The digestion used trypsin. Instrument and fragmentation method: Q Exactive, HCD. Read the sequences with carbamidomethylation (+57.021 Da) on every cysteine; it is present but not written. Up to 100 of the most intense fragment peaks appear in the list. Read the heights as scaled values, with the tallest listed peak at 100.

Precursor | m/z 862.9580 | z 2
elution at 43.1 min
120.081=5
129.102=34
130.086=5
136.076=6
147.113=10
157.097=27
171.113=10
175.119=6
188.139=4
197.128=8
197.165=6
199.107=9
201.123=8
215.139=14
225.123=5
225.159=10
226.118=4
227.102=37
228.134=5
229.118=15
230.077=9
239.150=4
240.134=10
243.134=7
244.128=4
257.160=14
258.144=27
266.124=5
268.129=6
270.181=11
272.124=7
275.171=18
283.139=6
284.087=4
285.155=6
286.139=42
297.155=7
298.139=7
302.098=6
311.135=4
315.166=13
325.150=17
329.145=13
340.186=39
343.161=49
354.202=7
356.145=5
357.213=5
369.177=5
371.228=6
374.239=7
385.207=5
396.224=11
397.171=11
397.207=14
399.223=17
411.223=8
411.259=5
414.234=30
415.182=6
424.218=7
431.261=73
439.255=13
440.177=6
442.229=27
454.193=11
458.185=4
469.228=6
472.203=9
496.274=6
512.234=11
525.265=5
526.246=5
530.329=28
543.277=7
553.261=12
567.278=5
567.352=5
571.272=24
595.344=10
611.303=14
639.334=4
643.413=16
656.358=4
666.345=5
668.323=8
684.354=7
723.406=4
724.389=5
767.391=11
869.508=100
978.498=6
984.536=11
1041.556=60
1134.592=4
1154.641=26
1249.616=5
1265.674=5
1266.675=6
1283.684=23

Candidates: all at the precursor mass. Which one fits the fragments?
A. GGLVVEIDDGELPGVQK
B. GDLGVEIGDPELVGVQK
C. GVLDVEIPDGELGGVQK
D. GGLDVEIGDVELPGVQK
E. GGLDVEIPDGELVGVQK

Choice B (GDLGVEIGDPELVGVQK).

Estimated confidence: near certain
Identified fragments:
869.508	y8
431.261	y4
1041.556	y10
343.161	b4
286.139	b3
340.186	int(PEL)
227.102	int(PE)
129.102	y1-18
414.234	y4-17
530.329	y5
258.144	a3
157.097	int(GV)
442.229	b5
1154.641	y11
571.272	b6
1283.684	y12
275.171	y2
325.150	b4-18
399.223	int(LGVE)
643.413	y6
229.118	int(DL)
257.160	y2-18
215.139	int(EI-28)
315.166	a4
439.255	int(PELV)
553.261	b6-18
270.181	int(LGV)
984.536	y9
171.113	int(LG)
595.344	int(PELVGV)
147.113	y1
199.107	int(PE-28)
201.123	int(DL-28)
424.218	b5-18
543.277	a6
684.354	b7
243.134	int(EI)
374.239	y3
496.274	int(PELVG)
285.155	int(GVQ)
268.129	b3-18
415.182	int(EIGD)
1266.675	y12-18 M+1
1265.674	y12-18
225.123	int(EI-18)
130.086	y1-17
666.345	b7-18
357.213	y3-17
228.134	int(VQ)
385.207	int(DLGV)
656.358	a7